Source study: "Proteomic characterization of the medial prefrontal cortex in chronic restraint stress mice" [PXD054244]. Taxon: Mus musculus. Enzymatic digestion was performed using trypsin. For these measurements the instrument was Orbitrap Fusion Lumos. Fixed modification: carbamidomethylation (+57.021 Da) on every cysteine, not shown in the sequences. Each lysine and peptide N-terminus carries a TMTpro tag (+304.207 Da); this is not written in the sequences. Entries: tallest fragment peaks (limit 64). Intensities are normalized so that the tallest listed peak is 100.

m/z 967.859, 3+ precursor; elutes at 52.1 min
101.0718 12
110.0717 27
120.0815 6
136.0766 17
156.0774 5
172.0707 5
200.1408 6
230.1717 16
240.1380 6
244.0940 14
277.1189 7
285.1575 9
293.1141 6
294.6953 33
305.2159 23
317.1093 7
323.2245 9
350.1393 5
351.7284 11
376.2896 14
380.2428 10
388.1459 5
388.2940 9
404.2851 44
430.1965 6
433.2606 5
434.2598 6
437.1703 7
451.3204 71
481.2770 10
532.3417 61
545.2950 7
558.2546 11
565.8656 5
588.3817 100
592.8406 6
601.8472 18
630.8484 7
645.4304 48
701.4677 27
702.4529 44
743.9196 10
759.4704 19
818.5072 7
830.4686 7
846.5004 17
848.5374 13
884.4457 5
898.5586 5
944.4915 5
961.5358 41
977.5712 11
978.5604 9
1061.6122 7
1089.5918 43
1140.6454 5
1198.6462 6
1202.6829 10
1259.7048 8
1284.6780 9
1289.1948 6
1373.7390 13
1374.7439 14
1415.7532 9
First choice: VQLGGSDQLGNIMSGYEFIHK
Assignment confidence: 99%
Could also be: -
Molecular formula: C117[13C]14H207N29[15N]4O38S | Share of listed intensity explained: 80% | Backbone bonds with an ion: 19 of 20 | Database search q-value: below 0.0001 | Protein match: Tyrosine--tRNA ligase, mitochondrial (Yars2, Q8BYL4) | Residues: 235-255 | Species: Mus musculus | Observed mass: 2900.555 Da
Labelled peaks:
101.0718 12 imm. Q
110.0717 27 imm. H
120.0815 6 imm. F
136.0766 17 imm. Y
156.0774 5 unassigned
172.0707 5 int. GN
200.1408 6 unassigned
230.1717 16 unassigned
240.1380 6 unassigned
244.0940 14 int. DQ
277.1189 7 int. EF
285.1575 9 int. LGN
293.1141 6 int. YE
294.6953 33 y2++
305.2159 23 tag ion
317.1093 7 int. GGSD
323.2245 9 unassigned
350.1393 5 int. GYE
351.7284 11 unassigned
376.2896 14 a1+
380.2428 10 unassigned
388.1459 5 int. GSDQ
388.2940 9 unassigned
404.2851 44 b1+
430.1965 6 unassigned
433.2606 5 unassigned
434.2598 6 unassigned
437.1703 7 int. SGYE
451.3204 71 y1+
481.2770 10 unassigned
532.3417 61 b2+
545.2950 7 unassigned
558.2546 11 unassigned
565.8656 5 unassigned
588.3817 100 y2+
592.8406 6 unassigned
601.8472 18 unassigned
630.8484 7 unassigned
645.4304 48 b3+
701.4677 27 y3+
702.4529 44 b4+
743.9196 10 unassigned
759.4704 19 b5+
818.5072 7 a6+
830.4686 7 unassigned
846.5004 17 b6+
848.5374 13 y4+
884.4457 5 unassigned
898.5586 5 unassigned
944.4915 5 b7-NH3+
961.5358 41 b7+
977.5712 11 y5+
978.5604 9 unassigned
1061.6122 7 unassigned
1089.5918 43 b8+
1140.6454 5 y6+
1198.6462 6 unassigned
1202.6829 10 b9+
1259.7048 8 b10+
1284.6780 9 y8+
1289.1948 6 unassigned
1373.7390 13 b11+
1374.7439 14 b11+ isotope
1415.7532 9 y9+